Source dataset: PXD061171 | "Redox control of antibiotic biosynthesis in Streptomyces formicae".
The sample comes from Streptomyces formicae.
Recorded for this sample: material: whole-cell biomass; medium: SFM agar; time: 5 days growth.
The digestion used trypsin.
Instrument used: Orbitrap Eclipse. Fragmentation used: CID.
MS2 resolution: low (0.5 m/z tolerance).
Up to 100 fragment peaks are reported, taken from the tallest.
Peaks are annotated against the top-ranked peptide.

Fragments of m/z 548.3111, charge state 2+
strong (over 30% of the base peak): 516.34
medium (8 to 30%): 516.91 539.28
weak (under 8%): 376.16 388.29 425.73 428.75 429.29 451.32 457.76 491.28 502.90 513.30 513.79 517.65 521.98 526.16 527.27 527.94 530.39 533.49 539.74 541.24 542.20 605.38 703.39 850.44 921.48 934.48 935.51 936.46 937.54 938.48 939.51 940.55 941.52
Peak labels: 605.38 [y5] | 491.28 [b2 +(+304.21)-AD] | 539.28 [precursor-H2O^2]
Top candidate: (+304.21)-ADIVM(+15.99)AR
How sure: good, 90%
Modifications: a TMTpro tag on the N-terminus and oxidation on M5
Theoretical neutral mass: 1094.6079 Da
Error: -0.2 ppm
Matched intensity: 11%
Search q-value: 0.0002
Measured neutral mass: 1094.608 Da
Residues whose order the peaks leave open: A1-D2, I3-R7